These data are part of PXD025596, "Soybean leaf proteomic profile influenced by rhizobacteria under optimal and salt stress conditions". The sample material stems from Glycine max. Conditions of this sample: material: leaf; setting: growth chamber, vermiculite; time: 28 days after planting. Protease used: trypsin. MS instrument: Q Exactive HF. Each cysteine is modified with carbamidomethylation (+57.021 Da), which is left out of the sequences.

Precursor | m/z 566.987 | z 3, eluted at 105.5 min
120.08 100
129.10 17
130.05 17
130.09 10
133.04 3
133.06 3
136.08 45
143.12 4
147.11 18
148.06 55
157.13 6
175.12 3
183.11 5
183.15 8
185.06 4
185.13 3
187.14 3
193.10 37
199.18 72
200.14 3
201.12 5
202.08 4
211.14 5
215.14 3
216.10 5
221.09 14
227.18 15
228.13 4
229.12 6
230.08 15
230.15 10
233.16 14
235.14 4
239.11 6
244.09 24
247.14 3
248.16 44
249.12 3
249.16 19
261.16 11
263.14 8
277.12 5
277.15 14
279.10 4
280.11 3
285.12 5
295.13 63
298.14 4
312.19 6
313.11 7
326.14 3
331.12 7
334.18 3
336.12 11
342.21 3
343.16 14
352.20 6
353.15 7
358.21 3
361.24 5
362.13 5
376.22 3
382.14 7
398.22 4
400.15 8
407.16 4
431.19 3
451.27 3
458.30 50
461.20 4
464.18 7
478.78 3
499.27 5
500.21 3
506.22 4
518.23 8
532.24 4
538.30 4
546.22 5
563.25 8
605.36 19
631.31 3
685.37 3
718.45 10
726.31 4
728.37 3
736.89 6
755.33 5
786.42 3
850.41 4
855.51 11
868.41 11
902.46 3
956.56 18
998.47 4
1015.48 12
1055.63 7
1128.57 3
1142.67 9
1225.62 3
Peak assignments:
- y1 +K, 147.11
- y2 +T, 248.16
- y3 +I, 361.24
- y4 +P, 458.30
- y5 +F, 605.36
- y6 +L, 718.45
- y7 +H, 855.51
- y8 +T, 956.56
- y8^2, 478.78
- y9 +V, 1055.63
- y10 +S, 1142.67
- y13^2 +DNT, 736.89
- b2 +LL, 227.18
- b3 +D, 342.21
- y1-18, 129.10
- y1-17, 130.09
- y2-18, 230.15
- a2, 199.18
- PIT internal, 312.19
- DNT-18 internal, 313.11
- DNT internal, 331.12
- LDN internal, 343.16
- THL internal, 352.20
- LFP internal, 358.21
- HLF internal, 398.22
- VTHL internal, 451.27
- imm(F), 120.08
Call: LLDNTSVTHLFPITK [99%]
PTMs: none | Formula: C78H127N19O23 | Calculated mass: 1697.9352 Da | Cleavages seen: 12 of 14